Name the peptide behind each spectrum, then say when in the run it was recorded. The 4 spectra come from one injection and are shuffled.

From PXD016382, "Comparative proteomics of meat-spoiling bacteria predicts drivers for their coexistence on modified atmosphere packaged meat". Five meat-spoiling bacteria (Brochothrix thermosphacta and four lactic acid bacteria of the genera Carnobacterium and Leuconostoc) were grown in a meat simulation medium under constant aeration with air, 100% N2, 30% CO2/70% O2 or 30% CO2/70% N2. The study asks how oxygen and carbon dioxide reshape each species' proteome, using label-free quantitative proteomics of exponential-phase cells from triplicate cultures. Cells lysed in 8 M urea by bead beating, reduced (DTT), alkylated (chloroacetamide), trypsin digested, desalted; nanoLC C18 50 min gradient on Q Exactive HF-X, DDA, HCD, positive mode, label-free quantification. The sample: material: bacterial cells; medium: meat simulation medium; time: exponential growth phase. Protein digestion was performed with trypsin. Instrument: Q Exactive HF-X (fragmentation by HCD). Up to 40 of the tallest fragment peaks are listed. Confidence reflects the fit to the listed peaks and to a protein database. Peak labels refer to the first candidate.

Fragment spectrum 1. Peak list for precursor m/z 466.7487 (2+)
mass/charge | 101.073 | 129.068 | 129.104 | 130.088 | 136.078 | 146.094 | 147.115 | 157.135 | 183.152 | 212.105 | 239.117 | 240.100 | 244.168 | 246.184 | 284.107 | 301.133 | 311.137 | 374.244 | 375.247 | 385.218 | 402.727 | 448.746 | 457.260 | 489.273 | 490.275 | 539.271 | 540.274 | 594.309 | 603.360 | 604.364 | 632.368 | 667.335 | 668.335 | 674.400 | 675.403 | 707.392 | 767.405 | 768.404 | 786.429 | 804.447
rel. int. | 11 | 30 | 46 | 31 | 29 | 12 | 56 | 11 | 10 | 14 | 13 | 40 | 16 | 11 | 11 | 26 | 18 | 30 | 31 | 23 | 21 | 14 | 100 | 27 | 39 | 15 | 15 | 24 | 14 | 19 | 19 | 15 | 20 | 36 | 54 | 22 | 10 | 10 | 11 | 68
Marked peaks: 147.115 y1 +K | 246.184 y2 +V | 632.368 y6 | 385.218 y7++ +H | 301.133 b2 +YH | 129.104 y1-H2O | 130.088 y1-NH3 | 136.078 Y immonium
Call: YHVTDAVK (0.98)
Retention time: 28.3 min

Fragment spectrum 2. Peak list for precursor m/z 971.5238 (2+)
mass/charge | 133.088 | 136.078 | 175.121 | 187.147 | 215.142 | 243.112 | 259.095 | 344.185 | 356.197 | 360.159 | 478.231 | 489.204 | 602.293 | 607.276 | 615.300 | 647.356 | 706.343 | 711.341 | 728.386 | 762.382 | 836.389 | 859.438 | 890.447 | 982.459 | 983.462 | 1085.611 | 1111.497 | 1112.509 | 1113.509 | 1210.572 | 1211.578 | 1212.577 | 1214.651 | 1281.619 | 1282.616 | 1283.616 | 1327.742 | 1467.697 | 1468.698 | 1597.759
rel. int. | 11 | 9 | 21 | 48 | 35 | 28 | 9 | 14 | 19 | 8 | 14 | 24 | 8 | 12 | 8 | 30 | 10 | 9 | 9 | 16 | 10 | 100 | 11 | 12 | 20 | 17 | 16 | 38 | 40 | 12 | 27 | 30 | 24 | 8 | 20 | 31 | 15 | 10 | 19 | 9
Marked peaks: 175.121 y1 +R | 647.356 y6 | 762.382 y7 +N(deam) | 859.438 y8 +P | 1085.611 y10 +LL | 1214.651 y11 +E | 1327.742 y12 +I | 243.112 b3 +NGA | 356.197 b4 +L | 615.300 b6 +MQ | 728.386 b7 +I
Call: NGALMQIELLPN(deam)SANISR (0.95)
Retention time: 57.9 min

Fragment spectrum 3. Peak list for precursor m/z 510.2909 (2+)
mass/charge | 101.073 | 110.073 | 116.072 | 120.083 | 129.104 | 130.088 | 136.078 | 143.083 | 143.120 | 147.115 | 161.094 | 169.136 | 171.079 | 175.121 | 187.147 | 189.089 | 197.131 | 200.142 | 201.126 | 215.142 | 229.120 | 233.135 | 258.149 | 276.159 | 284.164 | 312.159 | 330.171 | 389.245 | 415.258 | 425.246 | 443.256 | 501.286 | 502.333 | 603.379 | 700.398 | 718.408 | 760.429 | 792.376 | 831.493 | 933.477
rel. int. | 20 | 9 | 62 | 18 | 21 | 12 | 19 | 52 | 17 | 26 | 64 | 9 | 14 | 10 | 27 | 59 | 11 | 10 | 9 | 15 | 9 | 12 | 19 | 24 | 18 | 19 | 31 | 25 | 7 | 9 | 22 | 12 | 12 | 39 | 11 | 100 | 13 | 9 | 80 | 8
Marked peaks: 147.115 y1 +K | 276.159 y2 +E | 389.245 y3 +I | 502.333 y4 +L | 603.379 y5 +T | 718.408 y6 +D | 831.493 y7 +I | 189.089 b2 +ST | 129.104 y1-H2O | 130.088 y1-NH3 | 258.149 y2-H2O | 700.398 y6-H2O | 171.079 b2-H2O | 284.164 b3-H2O | 161.094 a2 | 501.286 prec-H2O++ | 187.147 internal TI-CO | 197.131 internal TI-H2O | 201.126 internal ID-CO | 215.142 internal TI | 229.120 internal ID | 312.159 internal TID-H2O | 330.171 internal TID | 443.256 internal IDTL
Call: STIDTLIEK (0.99)
Retention time: 43.7 min

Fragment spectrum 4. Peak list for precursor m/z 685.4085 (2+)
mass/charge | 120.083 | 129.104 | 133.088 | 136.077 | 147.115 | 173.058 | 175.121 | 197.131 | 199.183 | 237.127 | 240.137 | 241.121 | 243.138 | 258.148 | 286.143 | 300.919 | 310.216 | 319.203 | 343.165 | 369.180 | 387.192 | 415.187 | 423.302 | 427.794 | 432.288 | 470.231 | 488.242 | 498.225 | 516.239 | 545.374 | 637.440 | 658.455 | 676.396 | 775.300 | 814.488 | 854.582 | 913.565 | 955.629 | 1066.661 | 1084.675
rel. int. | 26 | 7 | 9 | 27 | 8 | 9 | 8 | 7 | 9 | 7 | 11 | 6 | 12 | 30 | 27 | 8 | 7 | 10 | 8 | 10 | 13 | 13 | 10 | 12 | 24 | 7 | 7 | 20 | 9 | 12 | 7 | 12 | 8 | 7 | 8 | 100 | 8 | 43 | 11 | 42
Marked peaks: 147.115 y1 +K | 319.203 y3 +TA | 432.288 y4 +L | 545.374 y5 +I | 658.455 y6 +L | 854.582 y8 +PV | 427.794 y8++ | 955.629 y9 +T | 1084.675 y10 +E | 173.058 b2 +N(deam)G | 286.143 b3 +I | 415.187 b4 +E | 516.239 b5 +T | 129.104 y1-H2O | 1066.661 y10-H2O | 498.225 b5-H2O | 258.148 a3 | 387.192 a4 | 488.242 a5 | 676.396 prec-H2O++ | 197.131 internal PV | 243.138 internal IE | 310.216 internal PVL | 423.302 internal PVLI | 637.440 internal PVLILT
Call: N(deam)GIETPVLILTAK (0.98)
Retention time: 60.9 min